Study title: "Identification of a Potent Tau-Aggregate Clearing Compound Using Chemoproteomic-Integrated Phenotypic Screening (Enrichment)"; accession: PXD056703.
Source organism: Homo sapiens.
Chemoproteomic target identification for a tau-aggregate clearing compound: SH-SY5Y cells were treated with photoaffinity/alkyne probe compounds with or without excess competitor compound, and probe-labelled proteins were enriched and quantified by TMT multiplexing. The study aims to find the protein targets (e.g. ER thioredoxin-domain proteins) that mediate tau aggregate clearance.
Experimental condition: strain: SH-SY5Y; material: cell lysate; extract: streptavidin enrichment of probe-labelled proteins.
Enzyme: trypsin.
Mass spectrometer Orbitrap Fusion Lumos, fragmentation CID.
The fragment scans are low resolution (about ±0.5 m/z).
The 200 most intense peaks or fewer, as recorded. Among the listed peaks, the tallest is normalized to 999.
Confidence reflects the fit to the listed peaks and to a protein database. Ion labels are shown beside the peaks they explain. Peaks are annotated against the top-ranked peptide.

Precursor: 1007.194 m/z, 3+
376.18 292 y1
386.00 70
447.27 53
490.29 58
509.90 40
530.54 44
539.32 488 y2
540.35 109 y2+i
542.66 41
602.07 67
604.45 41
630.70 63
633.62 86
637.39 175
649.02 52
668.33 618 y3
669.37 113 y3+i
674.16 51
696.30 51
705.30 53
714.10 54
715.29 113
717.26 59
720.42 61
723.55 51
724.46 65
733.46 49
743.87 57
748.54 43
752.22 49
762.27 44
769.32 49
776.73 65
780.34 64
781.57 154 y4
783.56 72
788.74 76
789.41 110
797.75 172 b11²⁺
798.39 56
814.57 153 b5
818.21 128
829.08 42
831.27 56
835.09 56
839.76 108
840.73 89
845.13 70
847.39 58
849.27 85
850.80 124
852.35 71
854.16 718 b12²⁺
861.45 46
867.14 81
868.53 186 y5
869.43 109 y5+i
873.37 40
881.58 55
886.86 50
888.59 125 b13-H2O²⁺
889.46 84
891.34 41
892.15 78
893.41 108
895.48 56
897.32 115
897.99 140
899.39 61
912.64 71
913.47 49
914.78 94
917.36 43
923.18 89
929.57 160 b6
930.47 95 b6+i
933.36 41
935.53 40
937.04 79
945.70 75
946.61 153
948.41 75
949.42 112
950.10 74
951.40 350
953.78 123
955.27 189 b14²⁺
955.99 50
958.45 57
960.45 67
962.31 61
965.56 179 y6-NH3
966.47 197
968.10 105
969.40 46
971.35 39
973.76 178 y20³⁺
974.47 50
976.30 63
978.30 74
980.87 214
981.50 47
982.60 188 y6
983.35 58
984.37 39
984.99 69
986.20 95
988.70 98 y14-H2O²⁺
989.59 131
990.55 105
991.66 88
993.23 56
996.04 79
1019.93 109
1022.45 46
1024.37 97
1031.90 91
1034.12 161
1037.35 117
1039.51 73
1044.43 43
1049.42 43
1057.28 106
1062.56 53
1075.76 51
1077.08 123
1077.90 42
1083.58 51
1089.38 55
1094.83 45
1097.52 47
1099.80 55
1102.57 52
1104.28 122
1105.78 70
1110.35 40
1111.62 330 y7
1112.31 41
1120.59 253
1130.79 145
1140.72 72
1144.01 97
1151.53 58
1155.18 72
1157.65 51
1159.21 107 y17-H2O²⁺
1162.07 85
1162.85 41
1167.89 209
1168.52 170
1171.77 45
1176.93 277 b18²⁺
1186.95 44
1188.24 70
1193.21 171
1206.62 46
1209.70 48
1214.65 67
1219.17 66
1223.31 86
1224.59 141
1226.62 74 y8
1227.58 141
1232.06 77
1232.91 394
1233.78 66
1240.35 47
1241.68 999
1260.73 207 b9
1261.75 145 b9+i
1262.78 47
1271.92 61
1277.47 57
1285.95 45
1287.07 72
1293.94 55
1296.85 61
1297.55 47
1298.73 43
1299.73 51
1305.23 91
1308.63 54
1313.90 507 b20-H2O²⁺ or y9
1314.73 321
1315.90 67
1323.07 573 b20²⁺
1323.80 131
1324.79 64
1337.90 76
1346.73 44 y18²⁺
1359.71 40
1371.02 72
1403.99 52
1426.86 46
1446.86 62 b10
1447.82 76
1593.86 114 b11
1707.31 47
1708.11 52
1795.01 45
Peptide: TLLK[TMT6plex]EDPAYWFLSDENSLEYK[TMT6plex] (firm, 99%)
Formula: C135[13C]8H213N27[15N]2O42 | Calculated mass: 3018.5632 Da | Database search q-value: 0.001 | Protein: SURP and G-patch domain-containing protein 2 (SUGP2, Q8IX01) | Location: 608-628 | Species: Homo sapiens | Neutral mass: 3018.560 Da